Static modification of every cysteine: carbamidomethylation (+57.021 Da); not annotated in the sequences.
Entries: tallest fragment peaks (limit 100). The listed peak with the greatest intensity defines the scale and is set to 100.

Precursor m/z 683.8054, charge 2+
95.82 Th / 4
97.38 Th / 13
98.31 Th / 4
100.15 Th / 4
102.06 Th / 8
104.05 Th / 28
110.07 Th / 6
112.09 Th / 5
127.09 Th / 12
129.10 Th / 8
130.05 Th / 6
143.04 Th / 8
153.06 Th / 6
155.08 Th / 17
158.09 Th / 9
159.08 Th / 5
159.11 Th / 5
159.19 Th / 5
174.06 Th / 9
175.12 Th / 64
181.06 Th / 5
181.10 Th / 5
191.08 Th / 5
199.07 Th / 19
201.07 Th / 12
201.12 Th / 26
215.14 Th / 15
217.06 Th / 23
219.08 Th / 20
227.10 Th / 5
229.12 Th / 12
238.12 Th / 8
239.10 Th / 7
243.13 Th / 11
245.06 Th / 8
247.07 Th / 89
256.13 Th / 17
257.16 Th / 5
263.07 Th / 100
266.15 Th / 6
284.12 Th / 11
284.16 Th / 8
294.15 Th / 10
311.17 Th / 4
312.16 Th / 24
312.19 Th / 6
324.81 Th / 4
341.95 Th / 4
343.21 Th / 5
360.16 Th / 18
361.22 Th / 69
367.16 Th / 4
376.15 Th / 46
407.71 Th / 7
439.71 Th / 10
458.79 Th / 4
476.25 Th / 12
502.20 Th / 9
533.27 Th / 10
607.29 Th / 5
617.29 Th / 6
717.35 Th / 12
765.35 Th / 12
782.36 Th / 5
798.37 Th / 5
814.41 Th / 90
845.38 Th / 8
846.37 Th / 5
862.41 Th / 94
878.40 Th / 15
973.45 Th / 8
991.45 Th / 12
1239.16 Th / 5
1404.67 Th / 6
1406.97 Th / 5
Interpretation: M(ox)DLEPGTMDSVR
Est. probability: 0.99
Modified residues: oxidation on M1; Matched intensity: 68%; Backbone bonds with an ion: 8 of 11; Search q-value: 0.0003; Protein: Tubulin beta-1/beta-2 chain (TUBB1, P04690); Neutral mass: 1365.596 Da; Cleavage: one end was not made by the enzyme
Peak labels: 102.06 = imm(E), 104.05 = imm(M), 112.09 = imm(R-NH3), 127.09 = internal-PG-CO, 155.08 = internal-PG, 158.09 = y1-NH3+, 159.08 = internal-GT, 175.12 = y1+, 199.07 = b2-CH4SO+, 201.12 = internal-DL-CO, 215.14 = internal-LE-CO, 219.08 = internal-MD-CO, 227.10 = internal-EP, 229.12 = internal-DL, 238.12 = internal-PGT-H2O, 243.13 = internal-LE, 245.06 = b2-H2O+, 247.07 = internal-MD, 256.13 = internal-PGT, 257.16 = y2-NH3+, 263.07 = b2+, 284.12 = internal-EPG, 312.16 = b3-CH4SO+, 343.21 = y3-H2O+, 361.22 = y3+, 376.15 = b3+, 476.25 = y4+, 502.20 = internal-PGTMD, 607.29 = y5+, 765.35 = y7+, 845.38 = y8-NH3+, 862.41 = y8+, 973.45 = y9-H2O+, 991.45 = y9+

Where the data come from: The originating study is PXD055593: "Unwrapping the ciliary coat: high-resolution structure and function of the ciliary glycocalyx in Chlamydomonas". The material is from Chlamydomonas reinhardtii. Sample conditions: strain: M32; genotype: wild type; material: isolated cilia. The enzyme used for digestion was trypsin. Instrument: Q Exactive HF, HCD.